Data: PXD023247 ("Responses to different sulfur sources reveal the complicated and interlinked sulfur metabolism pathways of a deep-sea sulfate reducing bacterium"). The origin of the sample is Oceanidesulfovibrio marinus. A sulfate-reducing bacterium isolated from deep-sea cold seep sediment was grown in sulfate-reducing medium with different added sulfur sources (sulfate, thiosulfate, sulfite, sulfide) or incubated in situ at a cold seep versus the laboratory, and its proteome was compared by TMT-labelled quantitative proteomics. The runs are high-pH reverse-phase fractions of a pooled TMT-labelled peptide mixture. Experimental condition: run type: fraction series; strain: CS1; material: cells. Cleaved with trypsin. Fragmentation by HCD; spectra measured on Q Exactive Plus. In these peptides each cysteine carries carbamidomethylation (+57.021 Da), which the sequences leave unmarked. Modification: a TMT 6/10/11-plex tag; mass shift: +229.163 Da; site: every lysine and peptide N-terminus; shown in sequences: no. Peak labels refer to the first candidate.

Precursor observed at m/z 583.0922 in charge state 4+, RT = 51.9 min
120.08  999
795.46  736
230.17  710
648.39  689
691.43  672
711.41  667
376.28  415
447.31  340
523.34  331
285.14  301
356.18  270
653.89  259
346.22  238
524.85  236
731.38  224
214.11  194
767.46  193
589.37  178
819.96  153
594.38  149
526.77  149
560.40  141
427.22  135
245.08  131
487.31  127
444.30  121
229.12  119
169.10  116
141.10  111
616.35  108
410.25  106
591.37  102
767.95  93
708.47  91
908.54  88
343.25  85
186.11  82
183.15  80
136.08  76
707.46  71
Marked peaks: 120.08: imm(F), 795.46: b5, 230.17: tag ion, 648.39: b4, 691.43: y4, 711.41: y8 2+, 376.28: y1, 523.34: y2, 653.89: y7 2+, 346.22: y4 2+, 524.85: y5 2+, 731.38: internal-DEEK, 767.46: a5, 589.37: y6 2+, 819.96: b10 2+, 594.38: y3, 245.08: internal-DE, 487.31: internal-EK, 444.30: b2, 229.12: internal-ID, 169.10: internal-PA, 141.10: internal-PA-CO, 616.35: internal-EEK, 591.37: b3, 767.95: y9 2+, 908.54: b6, 343.25: b1
Proposed sequence: LTFGFIDEEKPAFK
ID confidence: 0.99
Share of listed intensity explained: 80%; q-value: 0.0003; Specificity: one end was not made by the enzyme; Stretches of unproven order: none